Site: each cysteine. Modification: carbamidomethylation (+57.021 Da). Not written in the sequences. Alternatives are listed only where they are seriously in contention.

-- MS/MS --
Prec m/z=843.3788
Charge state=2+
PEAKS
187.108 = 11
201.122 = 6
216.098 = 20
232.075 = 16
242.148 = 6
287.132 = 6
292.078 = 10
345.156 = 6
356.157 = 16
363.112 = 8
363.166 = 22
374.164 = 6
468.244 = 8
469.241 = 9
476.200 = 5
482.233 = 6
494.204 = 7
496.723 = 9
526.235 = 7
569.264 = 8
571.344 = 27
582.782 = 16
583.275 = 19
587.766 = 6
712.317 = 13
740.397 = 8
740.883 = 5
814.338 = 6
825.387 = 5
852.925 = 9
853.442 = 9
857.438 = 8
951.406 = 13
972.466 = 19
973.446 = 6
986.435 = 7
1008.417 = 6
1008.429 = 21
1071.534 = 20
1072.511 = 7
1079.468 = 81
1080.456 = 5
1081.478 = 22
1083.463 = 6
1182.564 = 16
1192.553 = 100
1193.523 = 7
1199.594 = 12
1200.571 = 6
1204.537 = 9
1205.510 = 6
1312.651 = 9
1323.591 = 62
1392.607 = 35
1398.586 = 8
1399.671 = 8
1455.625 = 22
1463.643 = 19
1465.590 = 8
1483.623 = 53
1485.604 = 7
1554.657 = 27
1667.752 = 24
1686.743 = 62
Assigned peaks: 363.166 [y3 +CAL] | 494.204 [y4 +M] | 986.435 [y10] | 1204.537 [y12 +SM] | 1398.586 [y14 +GH] | 1485.604 [y15 +S] | 201.122 [b2 +SI] | 482.233 [b5 +SGH] | 569.264 [b6 +S] | 814.338 [b9 +MGG] | 951.406 [b10 +H] | 476.200 [b10^2] | 1008.429 [b11 +G] | 1079.468 [b12 +A] | 1192.553 [b13 +L] | 1323.591 [b14 +M] | 1483.623 [b15 +C] | 1554.657 [b16 +A] | 345.156 [y3-H2O] | 587.766 [b13-H2O^2] | 1465.590 [b15-H2O] | 1455.625 [a15] | 232.075 [CA internal] | 242.148 [GAL internal] | 292.078 [MC internal] | 363.112 [MCA internal]
Peptide: SISGHSMGGHGALMCAL
How sure: firm
Other possibilities: -
Mods: only the fixed ones
Chemical formula: C68H112N22O22S3
Error: -3.2 ppm
Intensity explained: 51%
Bond coverage: 13 of 16
Protein: S-formylglutathione hydrolase (NEMVEDRAFT_v1g243067, A7S5U3)
Species: Nematostella vectensis
Observed mass: 1684.743 Da
Termini: one end was not made by the enzyme

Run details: The sample analysed here came from Nematostella vectensis. For digestion, trypsin was used. For these measurements the instrument was Q Exactive. Peaks come from MaxQuant's processed lists, in which most multiply charged fragments are given as 1+.